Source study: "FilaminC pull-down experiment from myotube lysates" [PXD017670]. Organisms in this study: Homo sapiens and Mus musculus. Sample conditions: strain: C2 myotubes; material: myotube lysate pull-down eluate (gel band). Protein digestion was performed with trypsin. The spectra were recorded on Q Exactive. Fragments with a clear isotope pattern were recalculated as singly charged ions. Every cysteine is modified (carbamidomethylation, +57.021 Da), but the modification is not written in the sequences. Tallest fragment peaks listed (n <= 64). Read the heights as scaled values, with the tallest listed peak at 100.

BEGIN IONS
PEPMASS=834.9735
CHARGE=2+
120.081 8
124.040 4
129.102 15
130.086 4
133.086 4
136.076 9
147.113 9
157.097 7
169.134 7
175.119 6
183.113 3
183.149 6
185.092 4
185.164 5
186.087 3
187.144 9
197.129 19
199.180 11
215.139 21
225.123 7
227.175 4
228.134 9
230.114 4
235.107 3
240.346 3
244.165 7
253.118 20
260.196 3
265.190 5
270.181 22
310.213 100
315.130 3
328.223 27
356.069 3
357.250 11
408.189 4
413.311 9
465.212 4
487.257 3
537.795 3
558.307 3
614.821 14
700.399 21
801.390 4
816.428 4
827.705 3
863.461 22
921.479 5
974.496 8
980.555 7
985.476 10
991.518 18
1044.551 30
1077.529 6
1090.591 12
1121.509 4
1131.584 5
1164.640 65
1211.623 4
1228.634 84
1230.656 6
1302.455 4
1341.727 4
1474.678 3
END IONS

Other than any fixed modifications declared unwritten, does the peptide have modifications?
Yes, it carries oxidation on M10.

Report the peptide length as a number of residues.
Its length is 15 residues.

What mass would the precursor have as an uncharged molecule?
First m/z − 1.00728, then × 2: 1667.932 Da.

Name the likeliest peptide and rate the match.
ITIIPSPNVM[Oxidation]SQKPK, 0.99

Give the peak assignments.
147.113 (y1); 244.165 (y2); 1044.551 (y9); 1131.584 (y10); 1228.634 (y11); 614.821 (y11²⁺); 1341.727 (y12); 215.139 (b2); 328.223 (b3); 129.102 (y1-H2O); 130.086 (y1-NH3); 816.428 (y7-NH3); 980.555 (y9-CH4SO); 1164.640 (y11-CH4SO); 197.129 (b2-H2O); 310.213 (b3-H2O); 187.144 (a2); 157.097 (internal-PS-CO); 185.092 (internal-PS); 199.180 (internal-II-CO); 227.175 (internal-II)